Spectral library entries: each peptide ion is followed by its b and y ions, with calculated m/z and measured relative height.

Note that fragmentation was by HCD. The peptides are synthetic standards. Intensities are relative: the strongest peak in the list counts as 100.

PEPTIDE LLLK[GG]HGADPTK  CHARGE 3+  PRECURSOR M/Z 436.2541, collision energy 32
[147.113,26] (y1)
[227.175,22] (b2)
[248.160,19] (y2)
[340.259,1] (b3)
[345.213,100] (y3)
[363.182,9] (y7++)
[460.240,4] (y4)
[481.775,2] (b8++)
[484.251,15] (y8++)
[531.277,4] (y5)
[540.793,28] (y9++)
[588.299,29] (y6)
[597.336,21] (y10++)
[725.358,52] (y7)
[962.542,2] (b8)
[967.496,8] (y8)
[1080.580,1] (y9)

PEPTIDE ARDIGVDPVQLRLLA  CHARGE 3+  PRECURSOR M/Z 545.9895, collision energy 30
[203.139,5] (y2)
[228.146,2] (b2)
[306.677,2] (b6++)
[343.172,2] (b3)
[357.237,2] (y6++)
[364.190,13] (b7++)
[412.717,19] (b8++)
[455.298,21] (y8++)
[456.257,4] (b4)
[462.251,1] (b9++)
[472.324,9] (y4)
[512.811,1] (y9++)
[513.278,20] (b5)
[526.280,1] (b10++)
[585.408,28] (y5)
[612.346,21] (b6)
[660.873,18] (b12++)
[713.467,92] (y6)
[717.415,28] (b13++)
[727.373,100] (b7)
[773.957,12] (b14++)
[812.535,10] (y7)
[824.426,11] (b8)
[909.588,14] (y8)
[923.495,8] (b9)
[1024.615,2] (y9)

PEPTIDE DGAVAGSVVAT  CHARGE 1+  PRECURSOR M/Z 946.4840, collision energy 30
[244.093,64] (b3)
[343.161,100] (b4)
[414.198,48] (b5)
[471.220,35] (b6)
[558.252,64] (b7)
[657.320,47] (b8)
[756.389,20] (b9)
[827.426,13] (b10)

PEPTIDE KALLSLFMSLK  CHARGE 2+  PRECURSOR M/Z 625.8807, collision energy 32
[147.113,40] (y1)
[200.139,26] (b2)
[260.197,16] (y2)
[313.223,26] (b3)
[347.229,32] (y3)
[426.307,27] (b4)
[478.269,26] (y4)
[513.340,5] (b5)
[738.422,21] (y6)
[773.492,13] (b7)
[825.454,100] (y7)
[904.532,6] (b8)
[938.538,84] (y8)
[991.565,16] (b9)
[1051.622,92] (y9)
[1104.649,8] (b10)
[1122.659,77] (y10)

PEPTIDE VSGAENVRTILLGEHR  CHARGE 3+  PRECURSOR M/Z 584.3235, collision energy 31
[175.119,8] (y1)
[187.108,11] (b2)
[244.129,2] (b3)
[306.167,2] (y5++)
[312.178,10] (y2)
[457.738,1] (b9++)
[498.242,9] (y4)
[547.825,2] (y9++)
[597.359,2] (y10++)
[611.326,7] (y5)
[654.381,8] (y11++)
[718.902,11] (y12++)
[724.410,6] (y6)
[754.421,7] (y13++)
[782.931,72] (y14++)
[826.447,100] (y15++)
[914.469,1] (b9)
[1253.721,1] (b12)

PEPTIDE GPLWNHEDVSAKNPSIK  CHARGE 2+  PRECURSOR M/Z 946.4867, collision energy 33
[147.113,8] (y1)
[155.081,19] (b2)
[260.197,14] (y2)
[268.166,22] (b3)
[347.229,9] (y3)
[444.282,100] (y4)
[454.245,12] (b4)
[558.325,29] (y5)
[568.288,8] (b5)
[662.846,11] (y12++)
[667.828,2] (b12++)
[686.420,12] (y6)
[705.347,16] (b6)
[719.868,13] (y13++)
[724.849,16] (b13++)
[757.457,9] (y7)
[773.376,3] (b14++)
[812.908,35] (y14++)
[816.892,10] (b15++)
[834.389,17] (b7)
[844.489,20] (y8)
[869.450,4] (y15++)
[873.434,15] (b16++)
[917.976,5] (y16++)
[943.557,12] (y9)
[949.416,19] (b8)
[1048.485,22] (b9)
[1058.584,17] (y10)
[1135.517,11] (b10)
[1187.627,22] (y11)
[1206.554,16] (b11)
[1324.686,23] (y12)
[1334.649,12] (b12)
[1438.729,15] (y13)
[1448.692,12] (b13)

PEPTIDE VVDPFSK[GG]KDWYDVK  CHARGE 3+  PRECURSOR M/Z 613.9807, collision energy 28
[147.113,10] (y1)
[199.144,25] (b2)
[246.181,24] (y2)
[314.171,11] (b3)
[361.208,3] (y3)
[524.271,2] (y4)
[598.309,1] (y8++)
[641.825,10] (y9++)
[710.351,5] (y5)
[715.359,8] (y10++)
[763.886,99] (y11++)
[797.880,3] (b12++)
[821.399,100] (y12++)
[825.378,4] (y6)
[870.933,26] (y13++)
[953.473,3] (y7)
[1195.611,2] (y8)

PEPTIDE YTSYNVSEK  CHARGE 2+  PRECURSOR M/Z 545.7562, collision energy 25
[147.113,2] (y1)
[265.118,41] (b2)
[276.155,1] (y2)
[363.187,8] (y3)
[413.701,2] (y7++)
[462.256,3] (y4)
[464.225,4] (y8++)
[576.299,8] (y5)
[739.362,12] (y6)
[826.394,100] (y7)
[927.442,25] (y8)

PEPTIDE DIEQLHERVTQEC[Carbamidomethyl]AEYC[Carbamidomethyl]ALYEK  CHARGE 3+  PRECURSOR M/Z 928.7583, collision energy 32
[147.113,55] (y1)
[229.118,65] (b2)
[276.155,38] (y2)
[358.161,36] (b3)
[439.219,100] (y3)
[486.219,38] (b4)
[511.257,17] (b8++)
[552.303,29] (y4)
[560.791,12] (b9++)
[599.304,13] (b5)
[623.340,18] (y5)
[675.344,12] (b11++)
[739.865,19] (b12++)
[783.371,33] (y6)
[819.881,17] (b13++)
[855.399,31] (b14++)
[919.921,78] (b15++)
[946.434,44] (y7)
[1001.452,30] (b16++)
[1024.956,15] (y16++)
[1075.476,22] (y8)
[1093.486,43] (y17++)
[1146.514,24] (y9)
[1150.028,27] (y18++)
[1306.544,14] (y10)
[1349.681,12] (b11)

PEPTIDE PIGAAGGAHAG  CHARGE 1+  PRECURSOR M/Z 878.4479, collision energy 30
[211.144,3] (b2)
[268.166,10] (b3)
[284.135,64] (y3)
[339.203,16] (b4)
[355.172,14] (y4)
[410.240,13] (b5)
[412.194,18] (y5)
[467.261,6] (b6)
[469.215,44] (y6)
[524.283,14] (b7)
[540.253,33] (y7)
[595.320,56] (b8)
[611.290,17] (y8)
[668.311,53] (y9)
[732.379,100] (b9)
[781.395,11] (y10)
[803.416,71] (b10)

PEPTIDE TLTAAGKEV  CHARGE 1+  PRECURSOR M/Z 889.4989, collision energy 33
[215.139,86] (b2)
[316.187,67] (b3)
[375.224,72] (y3)
[387.224,38] (b4)
[432.245,89] (y4)
[458.261,41] (b5)
[503.282,58] (y5)
[574.320,38] (y6)
[643.377,35] (b7)
[675.367,31] (y7)
[772.420,100] (b8)

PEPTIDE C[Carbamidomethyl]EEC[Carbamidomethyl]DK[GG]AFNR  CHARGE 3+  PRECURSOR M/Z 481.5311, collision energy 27
[175.119,11] (y1)
[218.619,4] (y3++)
[289.162,28] (y2)
[290.081,16] (b2)
[375.206,16] (y5++)
[419.123,16] (b3)
[432.720,3] (y6++)
[436.230,90] (y3)
[468.663,9] (b6++)
[507.267,100] (y4)
[512.735,9] (y7++)
[577.256,7] (y8++)
[579.154,8] (b4)
[694.181,18] (b5)
[749.405,4] (y5)
[864.432,5] (y6)

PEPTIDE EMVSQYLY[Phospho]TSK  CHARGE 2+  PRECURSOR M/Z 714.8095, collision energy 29
[147.113,4] (y1)
[234.145,7] (y2)
[261.090,60] (b2)
[335.193,13] (y3)
[360.159,10] (b3)
[447.191,1] (b4)
[491.718,3] (y7++)
[535.234,4] (y8++)
[578.222,37] (y4)
[584.768,5] (y9++)
[691.306,44] (y5)
[738.313,1] (b6)
[854.370,84] (y6)
[982.428,4] (y7)
[1069.460,100] (y8)
[1168.529,34] (y9)

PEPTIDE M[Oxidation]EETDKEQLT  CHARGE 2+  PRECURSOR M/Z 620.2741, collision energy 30
[120.066,41] (y1)
[233.150,48] (y2)
[277.085,71] (b2)
[361.208,4] (y3)
[406.128,52] (b3)
[440.174,10] (b7++)
[504.203,90] (b8++)
[507.176,13] (b4)
[546.756,36] (y9++)
[560.745,32] (b9++)
[618.346,8] (y5)
[622.202,21] (b5)
[750.297,8] (b6)
[834.420,44] (y7)
[879.340,24] (b7)
[963.463,46] (y8)
[1007.399,100] (b8)
[1092.505,12] (y9)
[1120.483,12] (b9)